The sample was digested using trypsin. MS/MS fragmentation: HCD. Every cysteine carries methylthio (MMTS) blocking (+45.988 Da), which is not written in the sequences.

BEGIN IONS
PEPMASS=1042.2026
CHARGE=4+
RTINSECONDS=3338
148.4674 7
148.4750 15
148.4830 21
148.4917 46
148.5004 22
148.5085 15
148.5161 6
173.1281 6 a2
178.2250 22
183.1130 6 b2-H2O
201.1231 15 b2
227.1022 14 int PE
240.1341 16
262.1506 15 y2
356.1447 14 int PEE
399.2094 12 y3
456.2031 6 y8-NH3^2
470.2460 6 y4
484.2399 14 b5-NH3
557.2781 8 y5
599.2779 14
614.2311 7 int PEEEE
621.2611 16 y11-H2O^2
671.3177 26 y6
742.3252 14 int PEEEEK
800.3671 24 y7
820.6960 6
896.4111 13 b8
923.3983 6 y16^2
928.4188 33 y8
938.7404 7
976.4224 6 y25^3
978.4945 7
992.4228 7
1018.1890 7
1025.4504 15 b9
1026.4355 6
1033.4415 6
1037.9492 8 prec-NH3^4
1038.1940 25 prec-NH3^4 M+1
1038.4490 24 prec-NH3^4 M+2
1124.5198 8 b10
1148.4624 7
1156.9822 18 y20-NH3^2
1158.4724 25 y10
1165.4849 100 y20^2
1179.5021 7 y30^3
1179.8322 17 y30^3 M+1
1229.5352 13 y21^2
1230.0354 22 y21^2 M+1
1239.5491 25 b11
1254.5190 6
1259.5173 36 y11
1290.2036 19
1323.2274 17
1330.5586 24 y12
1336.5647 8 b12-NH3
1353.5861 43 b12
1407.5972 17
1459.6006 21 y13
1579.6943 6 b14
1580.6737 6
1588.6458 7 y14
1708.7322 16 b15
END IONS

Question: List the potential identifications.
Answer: VTVSNEHEEVDNPEEKPEEEEKEEATDDQENSAHSR, probability 0.99

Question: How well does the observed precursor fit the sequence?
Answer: Computed m/z 1042.2011, giving +1.5 ppm error.

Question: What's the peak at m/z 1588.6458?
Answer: Identity of m/z 1588.6458: y14 - the last 14 residues (EEATDDQENSAHSR), charge 1+.

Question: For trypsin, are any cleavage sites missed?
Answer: Number missed: 1, directly after K22.

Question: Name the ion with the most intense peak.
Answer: The identity of the m/z 1165.4849 peak is y20^2: the last 20 residues (PEEEEKEEATDDQENSAHSR), charge 2+.